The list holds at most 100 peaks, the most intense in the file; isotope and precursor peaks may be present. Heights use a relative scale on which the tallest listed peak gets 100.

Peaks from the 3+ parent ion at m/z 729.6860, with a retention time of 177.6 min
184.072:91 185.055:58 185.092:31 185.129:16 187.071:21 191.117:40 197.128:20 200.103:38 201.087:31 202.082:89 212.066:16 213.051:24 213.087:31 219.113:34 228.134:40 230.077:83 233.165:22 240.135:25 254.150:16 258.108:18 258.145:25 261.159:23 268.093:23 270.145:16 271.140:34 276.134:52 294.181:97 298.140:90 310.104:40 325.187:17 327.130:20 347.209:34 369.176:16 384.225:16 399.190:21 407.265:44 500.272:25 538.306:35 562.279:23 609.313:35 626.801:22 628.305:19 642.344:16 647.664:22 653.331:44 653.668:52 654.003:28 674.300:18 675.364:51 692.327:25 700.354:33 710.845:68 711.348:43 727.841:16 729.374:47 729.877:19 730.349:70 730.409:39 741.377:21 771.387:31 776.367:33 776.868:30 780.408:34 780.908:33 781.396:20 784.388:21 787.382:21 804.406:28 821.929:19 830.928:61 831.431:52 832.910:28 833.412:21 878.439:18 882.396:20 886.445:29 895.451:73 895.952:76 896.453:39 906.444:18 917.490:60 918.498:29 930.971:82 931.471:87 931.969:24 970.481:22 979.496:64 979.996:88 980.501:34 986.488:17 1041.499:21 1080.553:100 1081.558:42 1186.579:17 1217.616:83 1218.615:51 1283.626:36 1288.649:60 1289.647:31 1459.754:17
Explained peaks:
ion	m/z
y2 +FK	294.181
y3 +L	407.265
y4 +M	538.306
y5 +H	675.364
y6 +E	804.406
y7 +L	917.490
y8 +Y	1080.553
y9 +H	1217.616
y9++	609.313
y10 +A	1288.649
y13++ +TGL	780.408
y14++ +T	830.928
y15++ +E	895.451
y16++ +A	930.971
y17++ +P	979.496
y17+++	653.331
b2 +ND	230.077
b3 +P	327.130
b13++	692.327
y6-NH3	787.382
y14-H2O++	821.929
y15-H2O++	886.445
b2-H2O	212.066
b2-NH3	213.051
b3-NH3	310.104
a2	202.082
internal-DP-CO	185.092
internal-LA	185.129
internal-AE	201.087
internal-DP	213.087
internal-LF-CO	233.165
internal-LF	261.159
internal-PAE	298.140
internal-PAET	399.190
y17+++ 13C	653.668
y17+++ 13C2	654.003
y13++ 13C	780.908
y14++ 13C	831.431
y15++ 13C	895.952
y15++ 13C2	896.453
y7 13C	918.498
y16++ 13C	931.471
y16++ 13C2	931.969
y17++ 13C	979.996
y17++ 13C2	980.501
y8 13C	1081.558
y9 13C	1218.615
y10 13C	1289.647
Peptide: NDPAETTGLAHYLEHMLFK - firm, 99%
Monoisotopic mass: 2186.0466 Da
Explained intensity: 60%
Protein: Peptidase, M16 family (CT1548, Q8KC77)
Species: Chlorobaculum tepidum
Measured neutral mass: 2186.036 Da
Residues whose order the peaks leave open: N1-D2, T7-L9, F18-K19

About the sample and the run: The sample analysed here came from Chlorobaculum tepidum TLS. Sample conditions: material: whole cell lysate; time: 40 hours post incubation. Digestion of the proteins employed trypsin. Spectra were acquired by HCD fragmentation.